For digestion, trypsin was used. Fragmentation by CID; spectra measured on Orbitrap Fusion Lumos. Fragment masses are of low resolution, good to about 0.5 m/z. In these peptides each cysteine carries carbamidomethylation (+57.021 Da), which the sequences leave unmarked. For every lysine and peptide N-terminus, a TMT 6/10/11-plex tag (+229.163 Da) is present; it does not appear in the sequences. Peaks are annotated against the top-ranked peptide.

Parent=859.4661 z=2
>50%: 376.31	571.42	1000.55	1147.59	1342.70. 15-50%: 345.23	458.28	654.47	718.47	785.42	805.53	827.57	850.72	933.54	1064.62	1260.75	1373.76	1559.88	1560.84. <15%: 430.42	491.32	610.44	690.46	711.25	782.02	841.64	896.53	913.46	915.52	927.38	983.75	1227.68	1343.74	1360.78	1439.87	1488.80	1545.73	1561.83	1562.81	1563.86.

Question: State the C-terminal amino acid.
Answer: Residue: lysine (K).

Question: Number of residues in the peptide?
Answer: The peptide has 10 residues.

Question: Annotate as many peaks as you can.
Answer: b1 at 345.23, y1 at 376.31, a2 at 430.42, b2 at 458.28, y2 at 491.32, b3 at 571.42, y3 at 654.47, a4 at 690.46, b4 at 718.47, y4 at 785.42, b5 at 805.53, parent-H2O++ at 850.72, y5-NH3 at 896.53, y5 at 913.46, b6-H2O at 915.52, b6 at 933.54, y6 at 1000.55, b7 at 1064.62, y7 at 1147.59, b8 at 1227.68, y8 at 1260.75, b9 at 1342.70, b9 isotope at 1343.74, y9 at 1373.76

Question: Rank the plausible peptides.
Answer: DLLFSQMYDK - confident, 99%

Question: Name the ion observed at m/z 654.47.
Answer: m/z 654.47 corresponds to y3, i.e. the last 3 residues (YDK), charge 1+.

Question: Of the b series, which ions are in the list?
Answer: b1, b2, b3, b4, b5, b6, b7, b8 and b9.

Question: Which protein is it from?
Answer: Vacuolar protein sorting-associated protein 8 homolog (VPS8, Q8N3P4), residues 595 to 604.